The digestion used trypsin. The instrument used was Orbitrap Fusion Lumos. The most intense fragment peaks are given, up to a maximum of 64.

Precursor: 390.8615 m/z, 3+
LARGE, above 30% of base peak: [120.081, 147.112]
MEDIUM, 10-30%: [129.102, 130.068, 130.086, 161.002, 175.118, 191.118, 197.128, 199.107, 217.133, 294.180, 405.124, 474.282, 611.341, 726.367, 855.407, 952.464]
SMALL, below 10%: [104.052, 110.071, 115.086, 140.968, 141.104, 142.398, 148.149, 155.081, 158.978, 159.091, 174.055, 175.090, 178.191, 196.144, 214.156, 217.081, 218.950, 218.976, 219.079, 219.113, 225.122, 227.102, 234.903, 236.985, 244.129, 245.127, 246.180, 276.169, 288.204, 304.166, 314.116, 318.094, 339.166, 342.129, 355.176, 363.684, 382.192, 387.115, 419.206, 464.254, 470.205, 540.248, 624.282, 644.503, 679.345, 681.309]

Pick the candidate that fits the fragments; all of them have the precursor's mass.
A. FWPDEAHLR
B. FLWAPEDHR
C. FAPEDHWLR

C.

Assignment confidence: almost certain
Peak identities:
  120.081 F immonium
  611.341 y4+
  191.118 a2+
  855.407 y6+
  952.464 y7+
  474.282 y3+
  175.118 y1+
  726.367 y5+
  199.107 int(PE-CO)
  110.071 H immonium
  288.204 y2+
  419.206 y6-H2O++
  342.129 int(PED)
  227.102 int(PE)
  355.176 y5-NH3++
  363.684 y5++
  219.113 b2+
  159.091 W immonium